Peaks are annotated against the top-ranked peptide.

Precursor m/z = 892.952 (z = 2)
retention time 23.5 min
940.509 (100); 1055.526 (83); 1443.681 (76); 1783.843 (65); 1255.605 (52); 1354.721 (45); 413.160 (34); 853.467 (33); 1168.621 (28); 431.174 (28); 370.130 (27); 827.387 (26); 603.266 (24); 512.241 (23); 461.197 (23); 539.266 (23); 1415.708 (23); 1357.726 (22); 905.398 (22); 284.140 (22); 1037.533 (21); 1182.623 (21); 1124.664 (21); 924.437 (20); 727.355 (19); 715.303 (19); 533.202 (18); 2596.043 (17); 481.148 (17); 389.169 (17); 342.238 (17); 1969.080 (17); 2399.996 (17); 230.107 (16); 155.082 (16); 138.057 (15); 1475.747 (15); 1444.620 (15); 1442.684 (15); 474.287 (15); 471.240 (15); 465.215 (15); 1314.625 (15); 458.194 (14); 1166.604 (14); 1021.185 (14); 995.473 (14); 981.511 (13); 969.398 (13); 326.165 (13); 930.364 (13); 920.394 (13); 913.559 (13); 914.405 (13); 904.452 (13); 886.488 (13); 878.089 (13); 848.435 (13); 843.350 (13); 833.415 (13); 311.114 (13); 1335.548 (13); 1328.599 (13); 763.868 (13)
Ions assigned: {"y3": 342.238, "y7": 853.467, "y8": 940.509, "y9": 1055.526, "y10": 1168.621, "y12": 1354.721, "b4": 431.174, "b12": 1314.625, "b13": 1443.681, "b15++": 827.387, "y9-H2O": 1037.533, "y15-H2O++": 848.435, "b2-H2O": 155.082, "b4-H2O": 413.160, "b5-H2O": 512.241, "b9-H2O": 914.405}
Peptide candidates: {"ATEEVSLDSPEREPIL": 0.99}
Molecular formula: C76H125N19O30
Monoisotopic mass: 1783.8840 Da
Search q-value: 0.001
Protein's organism: Homo sapiens
Neutral mass: 1783.889 Da
Order not shown by the fragments: A1-E4, V5-S6, P10-R12, P14-I15

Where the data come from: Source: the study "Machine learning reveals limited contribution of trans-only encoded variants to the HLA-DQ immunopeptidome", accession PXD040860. Sample from Homo sapiens. Experimental condition: run type: fraction series; strain: IHW09023; material: HLA-homozygous B lymphoblastoid cells; medium: RPMI with 15% fetal bovine serum and sodium pyruvate; extract: HLA-DQ-bound peptides (SPVL3 antibody affinity eluate); fraction: RP-HPLC fraction 21. The peptides went into the measurement without being digested by a protease. Mass spectrometer used: TripleTOF 5600.